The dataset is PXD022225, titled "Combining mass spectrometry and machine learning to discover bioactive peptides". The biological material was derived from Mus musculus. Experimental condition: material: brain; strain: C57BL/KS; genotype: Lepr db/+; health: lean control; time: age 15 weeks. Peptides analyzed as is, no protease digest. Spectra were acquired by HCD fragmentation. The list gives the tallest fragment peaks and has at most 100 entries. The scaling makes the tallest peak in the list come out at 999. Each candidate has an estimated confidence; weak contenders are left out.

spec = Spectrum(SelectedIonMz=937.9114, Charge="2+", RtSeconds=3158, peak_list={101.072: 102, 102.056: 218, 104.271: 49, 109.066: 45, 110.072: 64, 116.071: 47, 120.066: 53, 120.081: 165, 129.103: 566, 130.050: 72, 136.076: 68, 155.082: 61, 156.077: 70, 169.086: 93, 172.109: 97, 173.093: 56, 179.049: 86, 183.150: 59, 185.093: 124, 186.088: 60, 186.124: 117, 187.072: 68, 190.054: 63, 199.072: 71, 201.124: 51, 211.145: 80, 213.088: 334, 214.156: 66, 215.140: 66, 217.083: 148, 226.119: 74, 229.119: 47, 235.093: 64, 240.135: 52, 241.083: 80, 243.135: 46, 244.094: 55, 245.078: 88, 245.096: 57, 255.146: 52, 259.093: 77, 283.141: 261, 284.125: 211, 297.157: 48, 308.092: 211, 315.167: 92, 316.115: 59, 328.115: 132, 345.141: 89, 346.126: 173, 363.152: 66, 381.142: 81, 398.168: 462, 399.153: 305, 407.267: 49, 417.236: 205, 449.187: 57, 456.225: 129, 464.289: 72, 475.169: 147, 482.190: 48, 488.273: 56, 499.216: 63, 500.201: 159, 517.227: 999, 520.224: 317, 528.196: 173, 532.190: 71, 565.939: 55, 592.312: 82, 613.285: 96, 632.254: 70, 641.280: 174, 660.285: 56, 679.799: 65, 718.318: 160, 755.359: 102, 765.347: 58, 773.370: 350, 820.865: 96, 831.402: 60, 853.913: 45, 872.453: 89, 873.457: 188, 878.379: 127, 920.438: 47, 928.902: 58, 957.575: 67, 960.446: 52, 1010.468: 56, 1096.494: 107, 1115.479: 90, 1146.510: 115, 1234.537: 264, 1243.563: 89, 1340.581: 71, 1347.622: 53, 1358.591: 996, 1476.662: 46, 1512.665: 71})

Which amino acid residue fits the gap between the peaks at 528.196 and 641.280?
Spacing 113.084 -> leucine or isoleucine (L/I), residue mass 113.084.

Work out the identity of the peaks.
- 120.066: y1 +T
- 235.093: y2 +D
- 363.152: y3 +Q
- 517.227: y5 +PG
- 632.254: y6 +D
- 1234.537: y11
- 1347.622: y12 +L
- 1476.662: y13 +E
- 213.088: b2 +PD
- 284.125: b3 +A
- 399.153: b4 +D
- 528.196: b5 +E
- 641.280: b6 +L
- 1096.494: b10
- 1243.563: b11 +F
- 1358.591: b12 +D
- 679.799: b12^2+
- 1512.665: b14 +PG
- 820.865: b15^2+ +Q
- 878.379: b16^2+ +D
- 102.056: y1-18
- 217.083: y2-18
- 345.141: y3-18
- 346.126: y3-17
- 499.216: y5-18
- 500.201: y5-17
- 381.142: b4-18
- 613.285: b11-18^2+
- 1340.581: b12-18
- 185.093: a2
- 928.902: p-18^2+
- 155.082: internal PG
- 183.150: internal LP-28
- 186.088: internal GQ
- 187.072: internal DA
- 211.145: internal LP
- 215.140: internal EL-28
- 243.135: internal EL
- 244.094: internal QD
- 245.078: internal DE
- 283.141: internal PGQ
- 316.115: internal ADE
- 398.168: internal DPGQ
- 718.318: internal PRSDFD
- 101.072: Q immonium
- 120.081: F immonium

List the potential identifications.
PDADELPRSDFDPGQDT - very high

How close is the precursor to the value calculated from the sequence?
Using the theoretical m/z of 937.9056, one obtains an error of +6.2 ppm.

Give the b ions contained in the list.
b2, b3, b4, b5, b6, b10, b11, b12, b14, b15 and b16.

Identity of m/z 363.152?
m/z 363.152 is identified as y3, representing the last 3 residues (QDT), charge 1+.